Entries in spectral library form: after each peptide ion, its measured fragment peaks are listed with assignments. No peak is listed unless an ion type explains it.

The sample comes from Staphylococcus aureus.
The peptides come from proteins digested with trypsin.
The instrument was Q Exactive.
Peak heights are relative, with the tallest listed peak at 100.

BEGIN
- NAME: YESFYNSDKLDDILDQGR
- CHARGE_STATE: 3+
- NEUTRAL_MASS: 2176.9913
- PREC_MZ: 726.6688
#M/Z,Relative intensity,label
120.081,11,Imm-F
136.075,100,Imm-Y
207.112,15,internal SF-CO
232.140,7,y2
235.107,9,internal SF
265.118,81,a2
278.113,7,internal YN
293.112,55,b2
360.198,56,y3
362.134,13,b3-H2O
380.144,14,b3
475.225,29,y4
588.308,48,y5
701.393,27,y6
816.418,25,y7
931.445,38,y8
1044.530,32,y9
1172.621,14,y10
1374.687,6,y12
1488.724,24,y13
1651.789,41,y14
1798.862,14,y15
1868.868,12,y16-NH3
1885.888,81,y16
1996.928,6,y17-H2O
2014.930,18,y17
END
ID confidence: 0.99

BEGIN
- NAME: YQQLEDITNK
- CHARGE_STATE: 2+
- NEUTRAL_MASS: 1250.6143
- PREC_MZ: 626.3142
#M/Z,Relative intensity,label
129.102,13,y1-H2O
136.076,100,Imm-Y
147.113,11,y1
261.155,18,y2
275.102,27,b2-NH3
292.129,68,b2
345.177,5,y3-NH3
358.161,11,internal LED
362.203,40,y3
403.161,6,b3-NH3
420.188,17,b3
471.748,10,y8-H2O++
475.288,31,y4
486.220,12,internal QLED
590.313,33,y5
701.344,6,y6-H2O
719.357,60,y6
832.440,71,y7
942.491,25,y8-H2O
943.473,77,y8-NH3
960.499,94,y8
1070.546,33,y9-H2O
1071.530,26,y9-NH3
END
ID confidence: 0.99

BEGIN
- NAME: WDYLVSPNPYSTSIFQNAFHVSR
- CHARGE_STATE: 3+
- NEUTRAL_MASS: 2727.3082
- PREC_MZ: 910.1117
#M/Z,Relative intensity,label
136.075,23,Imm-Y
159.091,20,Imm-W
212.103,14,internal PN
249.159,13,internal YL-CO
262.151,14,y2
277.154,15,internal YL
279.098,16,internal DY
302.113,79,b2
361.219,21,y3
392.182,22,internal DYL
465.176,66,b3
491.249,12,internal DYLV
498.277,34,y4
578.260,23,b4
645.346,23,y5
677.327,13,b5
830.425,21,y7
958.485,20,y8
1105.550,71,y9
1218.639,13,y10
1305.663,31,y11
1406.718,24,y12
1493.745,28,y13
1753.860,100,y15
1964.957,84,y17
2051.988,93,y18
2151.062,27,y19
2264.139,11,y20
END
ID confidence: 0.99

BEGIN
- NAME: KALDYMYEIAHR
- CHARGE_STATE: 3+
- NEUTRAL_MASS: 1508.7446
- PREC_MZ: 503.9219
#M/Z,Relative intensity,label
136.075,87,Imm-Y
175.119,31,y1
209.103,8,internal AH
265.118,8,internal YE-CO
293.113,12,internal YE
295.151,7,y2-NH3
295.212,5,b3-H2O
300.155,11,internal ALD
312.177,24,y2
313.223,5,b3
366.187,6,y3-NH3
383.214,80,y3
392.181,8,internal LDY
394.705,6,y6++
410.240,7,b4-H2O
428.250,15,b4
496.298,100,y4
523.221,6,internal LDYM
573.300,8,b5-H2O
591.312,47,b5
607.329,29,y5-H2O
625.340,87,y5
691.331,5,y11++
694.357,6,a6
704.342,6,b6-H2O
722.352,63,b6
788.403,70,y6
885.415,21,b7
919.444,16,y7
1014.459,21,b8
1082.506,8,y8
1197.532,5,y9
END
ID confidence: 0.99

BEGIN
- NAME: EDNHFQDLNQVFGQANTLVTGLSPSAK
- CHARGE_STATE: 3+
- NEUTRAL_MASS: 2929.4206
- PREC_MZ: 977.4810
#M/Z,Relative intensity,label
120.081,23,Imm-F
216.097,10,internal NT
228.134,10,internal LN
243.108,18,internal NQ
333.155,13,internal FGQ
402.234,84,y4
489.266,54,y5
496.178,10,b4
548.719,10,b9-NH3++
643.244,10,b5
659.370,49,y7
760.417,100,y8
771.308,18,b6
787.420,13,y16-NH3++
859.487,79,y9
886.332,19,b7
972.574,31,y10
981.405,19,b8-H2O
999.414,37,b8
1073.620,29,y11
1113.458,50,b9
1187.661,42,y12
1223.516,11,b10-H2O
1224.493,25,b10-NH3
1241.520,31,b10
1258.696,23,y13
1322.577,11,b11-H2O
1340.586,53,b11
1443.784,28,y15
1487.646,11,b12
1590.842,26,y16
1743.790,11,b15
END
ID confidence: 0.99